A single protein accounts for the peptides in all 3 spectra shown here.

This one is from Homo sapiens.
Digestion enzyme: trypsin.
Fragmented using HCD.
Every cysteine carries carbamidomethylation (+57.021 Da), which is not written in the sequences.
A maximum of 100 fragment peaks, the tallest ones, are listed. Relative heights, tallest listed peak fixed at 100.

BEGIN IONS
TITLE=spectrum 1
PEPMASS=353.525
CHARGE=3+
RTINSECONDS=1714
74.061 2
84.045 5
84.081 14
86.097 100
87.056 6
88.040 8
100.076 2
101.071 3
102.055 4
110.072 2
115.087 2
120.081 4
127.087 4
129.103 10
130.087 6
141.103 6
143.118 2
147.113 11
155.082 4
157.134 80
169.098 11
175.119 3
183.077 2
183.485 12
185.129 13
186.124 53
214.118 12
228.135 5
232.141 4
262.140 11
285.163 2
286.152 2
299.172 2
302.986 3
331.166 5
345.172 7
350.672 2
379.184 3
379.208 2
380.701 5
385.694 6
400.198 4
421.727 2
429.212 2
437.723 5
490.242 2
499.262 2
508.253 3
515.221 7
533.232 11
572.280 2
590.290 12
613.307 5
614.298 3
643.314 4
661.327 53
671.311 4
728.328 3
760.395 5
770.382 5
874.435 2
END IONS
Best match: AINVAGRDDK
Confidence: near certain, 99%
Fragment matches: imm L/I at 86.097; a2 at 157.134; int(NV-CO) at 186.124; y6 at 661.327; imm K-NH3 at 84.081; b2 at 185.129; int(NV) at 214.118; y5 at 590.290; y2 at 262.140; y1 at 147.113; y1-H2O at 129.103; imm D at 88.040; y1-NH3 at 130.087; imm N at 87.056; y8 2+ at 437.723; y7 at 760.395; int(IN) at 228.135; y6 2+ at 331.166; y7 2+ at 380.701; y6-H2O at 643.314; int(AGRD) at 400.198; y8-NH3 2+ at 429.212; y5-H2O at 572.280; y1 2+ at 74.061; b3 at 299.172; y8 at 874.435

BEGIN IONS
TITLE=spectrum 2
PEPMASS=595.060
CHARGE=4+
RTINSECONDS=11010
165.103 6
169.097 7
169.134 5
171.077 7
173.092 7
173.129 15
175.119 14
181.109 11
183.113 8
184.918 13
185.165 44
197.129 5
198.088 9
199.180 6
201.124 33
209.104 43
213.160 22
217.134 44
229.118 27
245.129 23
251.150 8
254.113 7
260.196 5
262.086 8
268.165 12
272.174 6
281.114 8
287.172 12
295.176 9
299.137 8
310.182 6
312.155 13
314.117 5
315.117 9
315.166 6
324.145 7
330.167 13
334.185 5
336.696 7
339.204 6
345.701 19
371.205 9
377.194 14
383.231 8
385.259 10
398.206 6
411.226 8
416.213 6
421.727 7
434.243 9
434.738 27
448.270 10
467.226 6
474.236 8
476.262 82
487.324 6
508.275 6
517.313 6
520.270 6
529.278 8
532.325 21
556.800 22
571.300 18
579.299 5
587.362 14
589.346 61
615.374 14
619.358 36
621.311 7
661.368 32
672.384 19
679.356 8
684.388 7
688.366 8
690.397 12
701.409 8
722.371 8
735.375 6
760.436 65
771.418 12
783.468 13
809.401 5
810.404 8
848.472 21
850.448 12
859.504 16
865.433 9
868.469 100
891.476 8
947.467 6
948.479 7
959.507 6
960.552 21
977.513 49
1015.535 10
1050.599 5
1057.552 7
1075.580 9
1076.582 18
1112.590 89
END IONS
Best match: HAPAVITCTASGVPFPSIHWTK
Confidence: near certain, 99%
Fragment matches: y7 at 868.469; y9 at 1112.590; b5 at 476.262; b6 at 589.346; b2 at 209.104; y7 2+ at 434.738; y9 2+ at 556.800; b7 2+ at 345.701; b7-H2O at 672.384; y4 at 571.300; b4 at 377.194; b7 at 690.397; int(PAV) at 268.165; y6 at 771.418; a2 at 181.109; y8 at 1015.535; a5 at 448.270; b6 2+ at 295.176; y3 at 434.243; int(PFPSIH) at 679.356; int(VITC) at 474.236; b7-H2O 2+ at 336.696; int(PSIHW) at 621.311; y5 at 684.388; int(APAV) at 339.204; y8 2+ at 508.275; int(ASGV) at 315.166; y5-NH3 2+ at 334.185

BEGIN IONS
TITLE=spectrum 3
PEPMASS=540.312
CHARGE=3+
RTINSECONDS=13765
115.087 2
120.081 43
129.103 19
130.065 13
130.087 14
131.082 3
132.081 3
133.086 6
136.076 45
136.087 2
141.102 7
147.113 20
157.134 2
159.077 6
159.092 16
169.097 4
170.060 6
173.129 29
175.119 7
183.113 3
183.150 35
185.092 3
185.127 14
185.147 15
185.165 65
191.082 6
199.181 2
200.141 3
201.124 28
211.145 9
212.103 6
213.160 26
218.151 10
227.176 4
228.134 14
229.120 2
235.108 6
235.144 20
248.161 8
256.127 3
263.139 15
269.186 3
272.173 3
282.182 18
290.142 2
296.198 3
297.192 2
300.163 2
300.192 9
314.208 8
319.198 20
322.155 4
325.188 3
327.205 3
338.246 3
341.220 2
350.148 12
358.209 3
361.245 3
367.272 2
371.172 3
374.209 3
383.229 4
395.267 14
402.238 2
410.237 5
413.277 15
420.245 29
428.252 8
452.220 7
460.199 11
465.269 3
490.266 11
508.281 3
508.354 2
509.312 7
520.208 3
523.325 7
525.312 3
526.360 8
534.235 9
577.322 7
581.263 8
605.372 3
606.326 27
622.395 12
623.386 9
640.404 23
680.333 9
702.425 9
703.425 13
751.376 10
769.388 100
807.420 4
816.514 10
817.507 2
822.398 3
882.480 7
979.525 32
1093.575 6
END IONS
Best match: IVSILNPIYWTTAK
Confidence: near certain, 99%
Fragment matches: y6 at 769.388; a2 at 185.165; imm Y at 136.076; int(PI-CO) at 183.150; y8 at 979.525; y4 at 420.245; y2-NH3 at 201.124; y5 at 606.326; b2 at 213.160; b6 at 640.404; y3 at 319.198; y1 at 147.113; y1-H2O at 129.103; b3-H2O at 282.182; imm W at 159.092; b4 at 413.277; y1-NH3 at 130.087; int(LN) at 228.134; b4-H2O at 395.267; int(YW) at 350.148; b6-H2O at 622.395; y8 2+ at 490.266; y2 at 218.151; y6-H2O at 751.376; int(PI) at 211.145; b3 at 300.192; int(SILN) at 428.252; int(SIL) at 314.208; b5 at 526.360; y7 at 882.480; y9 at 1093.575; int(NP) at 212.103; int(YW-CO) at 322.155; int(IL) at 227.176; int(PIY) at 374.209; int(SIL-H2O) at 296.198; y2-H2O at 200.141; int(LNP) at 325.188; int(IL-CO) at 199.181; b5-H2O at 508.354; y4-H2O at 402.238; int(ILN) at 341.220

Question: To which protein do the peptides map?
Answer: Hemicentin-1 (HMCN1, Q96RW7).